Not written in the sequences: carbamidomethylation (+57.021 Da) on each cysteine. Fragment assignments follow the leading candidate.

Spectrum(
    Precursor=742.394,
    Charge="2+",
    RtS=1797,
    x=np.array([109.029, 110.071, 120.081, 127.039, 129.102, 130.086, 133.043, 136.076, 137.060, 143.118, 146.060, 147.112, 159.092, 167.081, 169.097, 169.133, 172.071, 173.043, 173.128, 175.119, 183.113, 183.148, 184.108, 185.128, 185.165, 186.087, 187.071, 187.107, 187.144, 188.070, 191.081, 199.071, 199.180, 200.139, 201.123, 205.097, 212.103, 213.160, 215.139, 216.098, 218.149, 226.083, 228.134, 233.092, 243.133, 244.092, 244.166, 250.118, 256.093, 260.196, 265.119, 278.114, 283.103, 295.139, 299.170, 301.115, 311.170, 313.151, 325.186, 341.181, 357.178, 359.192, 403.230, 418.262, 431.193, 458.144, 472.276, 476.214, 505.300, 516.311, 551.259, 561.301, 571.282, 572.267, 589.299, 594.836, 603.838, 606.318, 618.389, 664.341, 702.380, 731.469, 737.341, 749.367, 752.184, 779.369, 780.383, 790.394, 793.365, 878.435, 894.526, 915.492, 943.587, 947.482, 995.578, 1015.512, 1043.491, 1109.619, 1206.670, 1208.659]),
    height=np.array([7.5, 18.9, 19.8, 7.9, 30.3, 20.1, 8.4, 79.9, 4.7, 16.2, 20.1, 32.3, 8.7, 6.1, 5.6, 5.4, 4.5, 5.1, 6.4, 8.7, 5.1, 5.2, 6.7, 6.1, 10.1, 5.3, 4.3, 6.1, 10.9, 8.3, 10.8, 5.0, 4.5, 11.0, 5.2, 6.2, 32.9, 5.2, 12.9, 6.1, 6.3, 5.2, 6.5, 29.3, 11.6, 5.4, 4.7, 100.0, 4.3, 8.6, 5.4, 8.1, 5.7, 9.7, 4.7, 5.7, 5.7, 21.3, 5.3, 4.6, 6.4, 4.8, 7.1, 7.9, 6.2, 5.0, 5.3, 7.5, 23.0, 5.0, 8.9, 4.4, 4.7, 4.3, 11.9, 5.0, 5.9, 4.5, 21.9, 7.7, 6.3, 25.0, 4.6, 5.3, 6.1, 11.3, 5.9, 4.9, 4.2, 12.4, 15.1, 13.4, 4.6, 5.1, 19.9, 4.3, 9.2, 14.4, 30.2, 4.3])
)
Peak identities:
ion	m/z
y1	147.11
y2	260.20
y4	418.26
y5	505.30
y6	618.39
y7	731.47
y8	894.53
y9	995.58
y10	1109.62
y11	1206.67
y11++	603.84
b2	278.11
y1-H2O	129.10
y1-NH3	130.09
y11-H2O++	594.84
a2	250.12
internal PNT-H2O	295.14
internal PNT	313.15
internal LSSA	359.19
internal YPNT	476.21
internal PNTYL	589.30
internal PNTYLL	702.38
immonium Y	136.08
Ranked matches:
#1 NYPNTYLLSSAIK [99%]
Chemical formula: C68H106N16O21
Monoisotopic mass: 1482.7718 Da
Share of listed intensity explained: 46%
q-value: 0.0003
Residues whose order the peaks leave open: N1-Y2, S10-A11

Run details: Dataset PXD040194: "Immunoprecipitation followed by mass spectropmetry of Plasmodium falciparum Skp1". The sample was prepared from Plasmodium falciparum 3D7. The protease here was trypsin. Precursors were fragmented using HCD; instrument: Q Exactive HF.